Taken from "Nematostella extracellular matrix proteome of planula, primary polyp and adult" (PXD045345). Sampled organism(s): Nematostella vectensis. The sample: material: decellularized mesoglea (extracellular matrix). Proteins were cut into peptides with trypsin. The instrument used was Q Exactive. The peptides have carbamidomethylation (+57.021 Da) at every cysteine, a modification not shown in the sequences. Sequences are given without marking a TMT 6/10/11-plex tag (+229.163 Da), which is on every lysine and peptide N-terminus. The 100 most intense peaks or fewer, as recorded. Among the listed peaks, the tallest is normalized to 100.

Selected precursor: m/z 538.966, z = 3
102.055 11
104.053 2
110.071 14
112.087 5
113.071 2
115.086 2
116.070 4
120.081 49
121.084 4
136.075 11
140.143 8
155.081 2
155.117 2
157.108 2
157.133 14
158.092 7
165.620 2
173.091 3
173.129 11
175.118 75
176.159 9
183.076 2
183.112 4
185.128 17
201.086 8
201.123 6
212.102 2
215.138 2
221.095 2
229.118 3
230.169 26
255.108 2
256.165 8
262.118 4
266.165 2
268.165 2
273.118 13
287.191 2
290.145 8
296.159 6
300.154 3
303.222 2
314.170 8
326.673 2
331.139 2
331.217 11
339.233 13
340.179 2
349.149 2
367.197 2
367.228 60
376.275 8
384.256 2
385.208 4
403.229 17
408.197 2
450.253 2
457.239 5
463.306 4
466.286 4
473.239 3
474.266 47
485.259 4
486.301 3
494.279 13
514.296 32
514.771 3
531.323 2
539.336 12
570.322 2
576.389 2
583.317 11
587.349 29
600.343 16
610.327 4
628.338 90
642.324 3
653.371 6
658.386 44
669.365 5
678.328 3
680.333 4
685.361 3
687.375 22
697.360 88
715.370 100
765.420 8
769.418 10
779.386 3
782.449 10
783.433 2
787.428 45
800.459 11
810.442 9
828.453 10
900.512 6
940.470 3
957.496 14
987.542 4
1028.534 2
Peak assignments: 175.118 (y1), 290.145 (y2), 403.229 (y3), 474.266 (y4), 587.349 (y5), 658.386 (y6), 787.428 (y7), 900.512 (y8), 987.542 (y9), 494.279 (y9^2), 367.228 (b1), 514.296 (b2), 628.338 (b3), 715.370 (b4), 828.453 (b5), 957.496 (b6), 1028.534 (b7), 514.771 (b7^2), 157.108 (y1-H2O), 158.092 (y1-NH3), 273.118 (y2-NH3), 457.239 (y4-NH3), 570.322 (y5-NH3), 769.418 (y7-H2O), 610.327 (b3-H2O), 697.360 (b4-H2O), 810.442 (b5-H2O), 940.470 (b6-NH3), 339.233 (a1), 486.301 (a2), 600.343 (a3), 687.375 (a4), 800.459 (a5), 157.133 (int. AL-CO), 173.091 (int. EA-CO), 173.129 (int. SL-CO), 183.076 (int. EA-H2O), 183.112 (int. SL-H2O), 185.128 (int. AL), 201.086 (int. EA), 201.123 (int. SL), 229.118 (int. LD), 256.165 (int. ALA), 262.118 (int. FN), 296.159 (int. LEA-H2O), 300.154 (int. ALD), 314.170 (int. LEA), 331.139 (int. FNS-H2O), 349.149 (int. FNS), 385.208 (int. EALA), 102.055 (E immonium), 110.071 (H immonium), 112.087 (R-NH3 immonium), 120.081 (F immonium), 230.169 (cleaved tag), 121.084 (F immonium+i)
Best hit: HFNSLEALALDR [99%]
PTMs: only the fixed ones
Formula: C69[13C]4H116N19[15N]O21
Calculated monoisotopic mass: 1613.8728 Da
Share of listed intensity explained: 85%
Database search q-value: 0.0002
Source protein: DNA helicase (NEMVEDRAFT_v1g238226, A7RH48)
Protein positions: 483-494
Species: Nematostella vectensis
Neutral mass: 1613.876 Da
Order not shown by the fragments: none